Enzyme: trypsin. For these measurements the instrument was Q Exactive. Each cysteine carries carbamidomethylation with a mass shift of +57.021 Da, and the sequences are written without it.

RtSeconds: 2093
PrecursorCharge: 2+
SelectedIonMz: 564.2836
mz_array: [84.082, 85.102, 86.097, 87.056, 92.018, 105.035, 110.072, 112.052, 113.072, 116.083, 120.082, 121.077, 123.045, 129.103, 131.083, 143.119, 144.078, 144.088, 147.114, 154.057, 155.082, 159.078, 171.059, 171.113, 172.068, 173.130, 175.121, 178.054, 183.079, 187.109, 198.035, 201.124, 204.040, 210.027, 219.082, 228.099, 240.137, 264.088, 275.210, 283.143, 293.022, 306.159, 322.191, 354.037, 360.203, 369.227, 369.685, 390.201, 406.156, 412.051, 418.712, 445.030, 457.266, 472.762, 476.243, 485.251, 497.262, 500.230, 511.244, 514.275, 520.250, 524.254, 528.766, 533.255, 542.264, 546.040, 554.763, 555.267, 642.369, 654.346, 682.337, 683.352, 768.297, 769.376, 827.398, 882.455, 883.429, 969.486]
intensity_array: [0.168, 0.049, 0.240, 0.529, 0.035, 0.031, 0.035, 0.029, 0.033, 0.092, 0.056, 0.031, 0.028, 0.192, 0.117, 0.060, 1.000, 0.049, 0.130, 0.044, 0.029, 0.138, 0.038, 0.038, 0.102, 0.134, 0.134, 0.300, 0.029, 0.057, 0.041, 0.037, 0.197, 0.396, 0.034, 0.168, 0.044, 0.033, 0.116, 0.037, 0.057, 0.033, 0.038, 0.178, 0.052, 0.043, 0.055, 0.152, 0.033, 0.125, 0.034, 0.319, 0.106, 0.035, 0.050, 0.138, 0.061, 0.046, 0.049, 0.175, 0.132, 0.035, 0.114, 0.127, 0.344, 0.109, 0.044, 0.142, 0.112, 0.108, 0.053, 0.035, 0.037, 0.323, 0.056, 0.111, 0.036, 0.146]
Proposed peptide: ASSIDSYEKK
Estimated probability: 99%
Modifications: none; Precursor error: +1.8 ppm; Intensity explained: 27%; Bonds covered: 7 of 9; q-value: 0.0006; Stretches of unproven order: S6-E8
What each peak is:
y1 147.114
y2 275.210
y5 654.346
y6 769.376
y7 882.455
y8 969.486
y8²⁺ 485.251
y9²⁺ 528.766
b2 159.078
y1-H2O 129.103
y8-H2O²⁺ 476.243
y9-NH3²⁺ 520.250
b3-H2O 228.099
a2 131.083
imm K-NH3 84.082
imm L/I 86.097